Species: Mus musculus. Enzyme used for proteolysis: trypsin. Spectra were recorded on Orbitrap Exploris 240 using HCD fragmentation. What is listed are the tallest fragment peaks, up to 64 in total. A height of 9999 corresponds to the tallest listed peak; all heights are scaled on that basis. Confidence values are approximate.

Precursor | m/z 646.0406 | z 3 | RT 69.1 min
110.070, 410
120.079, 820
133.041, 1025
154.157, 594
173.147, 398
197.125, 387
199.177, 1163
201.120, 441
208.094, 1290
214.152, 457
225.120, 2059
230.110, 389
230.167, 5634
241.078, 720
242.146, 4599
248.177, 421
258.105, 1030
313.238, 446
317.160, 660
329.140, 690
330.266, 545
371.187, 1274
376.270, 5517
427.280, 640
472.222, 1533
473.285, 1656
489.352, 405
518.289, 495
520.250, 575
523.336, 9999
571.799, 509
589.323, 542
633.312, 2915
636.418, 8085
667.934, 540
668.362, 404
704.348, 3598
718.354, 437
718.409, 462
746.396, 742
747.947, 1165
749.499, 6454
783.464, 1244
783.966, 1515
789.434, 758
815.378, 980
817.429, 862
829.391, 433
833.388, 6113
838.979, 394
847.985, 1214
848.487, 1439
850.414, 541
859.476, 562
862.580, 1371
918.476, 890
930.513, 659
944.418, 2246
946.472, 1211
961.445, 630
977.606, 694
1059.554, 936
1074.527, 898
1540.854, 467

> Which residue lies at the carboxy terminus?
K, lysine.

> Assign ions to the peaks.
376.270 is y1 | 523.336 is y2 | 636.418 is y3 | 749.499 is y4 | 862.580 is y5 | 977.606 is y6 | 667.934 is y7^2 | 747.947 is y8^2 | 783.464 is y9^2 | 847.985 is y10^2 | 242.146 is b2 | 371.187 is b3 | 1074.527 is b7 | 838.979 is y10-H2O^2 | 225.120 is b2-NH3 | 214.152 is a2 | 230.110 is int QE-CO | 258.105 is int QE | 329.140 is int QEA | 473.285 is int K[TMT6plex]D | 518.289 is int C[Carbamidomethyl]K[TMT6plex] | 589.323 is int AC[Carbamidomethyl]K[TMT6plex] | 633.312 is int C[Carbamidomethyl]K[TMT6plex]D | 704.348 is int AC[Carbamidomethyl]K[TMT6plex]D | 746.396 is int C[Carbamidomethyl]K[TMT6plex]DI | 120.079 is immonium F | 133.041 is immonium C(cam) | 230.167 is intact tag | 783.966 is y9^2 M+1 | 848.487 is y10^2 M+1

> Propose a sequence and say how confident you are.
LQEAC[Carbamidomethyl]K[TMT6plex]DILLFK[TMT6plex]
Confidence in the match: confident, 99%

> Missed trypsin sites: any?
Number missed: 1, directly after K6.